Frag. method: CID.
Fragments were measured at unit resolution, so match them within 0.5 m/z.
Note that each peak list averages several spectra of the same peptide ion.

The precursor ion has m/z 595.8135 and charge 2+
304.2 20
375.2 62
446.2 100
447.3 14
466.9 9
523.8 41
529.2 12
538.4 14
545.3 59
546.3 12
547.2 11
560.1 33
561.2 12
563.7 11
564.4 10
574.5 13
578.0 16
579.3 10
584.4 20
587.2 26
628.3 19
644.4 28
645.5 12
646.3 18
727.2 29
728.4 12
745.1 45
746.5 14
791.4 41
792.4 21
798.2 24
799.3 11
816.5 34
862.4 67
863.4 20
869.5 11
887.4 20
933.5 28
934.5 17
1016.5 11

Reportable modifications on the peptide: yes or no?
Yes, as follows: oxidation on M6.

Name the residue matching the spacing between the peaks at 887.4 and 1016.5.
For a gap of 129.1, the match is glutamate (E), with residue mass 129.0.

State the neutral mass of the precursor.
1189.612 Da, from (m/z − 1.00728) × 2.

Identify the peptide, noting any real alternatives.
{"GSLAAM(ox)VVAAER": "99%"}

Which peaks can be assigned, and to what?
* 446.2 = y4
* 862.4 = y8
* 375.2 = y3
* 545.3 = y5
* 791.4 = y7
* 523.8 = y10²⁺
* 816.5 = b9
* 933.5 = y9
* 644.4 = y6
* 792.4 = y7 isotope
* 887.4 = b10
* 863.4 = y8 isotope
* 304.2 = y2
* 628.3 = b7-H2O
* 646.3 = b7
* 934.5 = y9 isotope
* 447.3 = y4 isotope
* 546.3 = y5 isotope
* 645.5 = y6 isotope
* 529.2 = b6-H2O
* 1016.5 = b11
* 869.5 = b10-H2O

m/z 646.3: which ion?
m/z 646.3 corresponds to b7, i.e. the first 7 residues (GSLAAMV), charge 1+.